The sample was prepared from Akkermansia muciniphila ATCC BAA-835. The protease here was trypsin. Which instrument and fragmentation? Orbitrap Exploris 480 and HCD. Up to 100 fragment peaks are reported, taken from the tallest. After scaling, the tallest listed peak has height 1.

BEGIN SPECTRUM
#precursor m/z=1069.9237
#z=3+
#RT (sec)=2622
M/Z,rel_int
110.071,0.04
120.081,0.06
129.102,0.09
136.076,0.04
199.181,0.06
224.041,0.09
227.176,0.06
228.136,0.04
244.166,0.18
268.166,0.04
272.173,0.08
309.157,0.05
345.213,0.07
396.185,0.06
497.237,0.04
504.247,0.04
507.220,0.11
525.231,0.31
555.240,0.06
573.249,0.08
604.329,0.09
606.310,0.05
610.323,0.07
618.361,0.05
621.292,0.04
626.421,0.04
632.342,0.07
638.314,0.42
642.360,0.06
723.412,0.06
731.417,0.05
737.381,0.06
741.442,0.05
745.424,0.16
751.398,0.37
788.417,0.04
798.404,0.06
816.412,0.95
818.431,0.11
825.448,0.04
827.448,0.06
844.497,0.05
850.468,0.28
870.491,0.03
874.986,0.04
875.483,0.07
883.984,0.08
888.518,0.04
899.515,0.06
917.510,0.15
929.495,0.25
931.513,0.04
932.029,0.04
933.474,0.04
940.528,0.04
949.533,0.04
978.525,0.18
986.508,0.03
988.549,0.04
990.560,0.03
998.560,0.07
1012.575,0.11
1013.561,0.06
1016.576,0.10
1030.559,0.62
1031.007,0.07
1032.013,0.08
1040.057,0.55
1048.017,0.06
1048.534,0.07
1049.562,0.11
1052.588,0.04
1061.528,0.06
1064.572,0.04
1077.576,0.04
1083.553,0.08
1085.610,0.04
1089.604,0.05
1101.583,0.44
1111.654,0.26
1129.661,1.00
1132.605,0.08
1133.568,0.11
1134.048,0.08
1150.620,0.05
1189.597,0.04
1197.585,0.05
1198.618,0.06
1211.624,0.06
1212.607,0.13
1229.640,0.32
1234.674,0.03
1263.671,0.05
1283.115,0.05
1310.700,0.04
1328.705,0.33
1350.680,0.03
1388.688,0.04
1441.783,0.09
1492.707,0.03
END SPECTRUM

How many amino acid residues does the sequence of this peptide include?
The peptide has 31 residues.

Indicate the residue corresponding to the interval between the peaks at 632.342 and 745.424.
Gap: 113.082 | Match: leucine or isoleucine (L/I) | Residue mass: 113.084

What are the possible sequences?
LGAFDKIATIVPPNSELIVQATLPDSTATPK
Confidence in the match: secure

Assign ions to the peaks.
* 120.08 = imm. F
* 129.10 = y1-H2O
* 199.18 = LI-CO internal
* 227.18 = LI internal
* 228.14 = VQ internal
* 244.17 = y2
* 309.16 = PPN internal
* 345.21 = y3
* 396.19 = PPNS internal
* 504.25 = b5
* 525.23 = PPNSE internal
* 573.25 = PDSTAT internal
* 604.33 = y6
* 606.31 = y12-H2O++
* 632.34 = b6
* 638.31 = PPNSEL internal
* 745.42 = b7
* 798.40 = y8-H2O
* 816.41 = y8
* 818.43 = b16-H2O++
* 827.45 = b16++
* 874.99 = b17-H2O++
* 875.48 = b17-NH3++
* 883.98 = b17++
* 917.51 = b9
* 929.50 = y9
* 932.03 = b18-NH3++
* 940.53 = b18++
* 1012.58 = b10-H2O
* 1013.56 = b10-NH3
* 1040.06 = y20++
* 1089.60 = b21++
* 1101.58 = y11
* 1111.65 = b11-H2O
* 1129.66 = b11
* 1211.62 = y12-H2O
* 1212.61 = y12-NH3
* 1229.64 = y12
* 1310.70 = y13-H2O
* 1328.71 = y13
* 1441.78 = y14

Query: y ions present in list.
y2, y3, y6, y8, y9, y11, y12, y13, y14 and y20.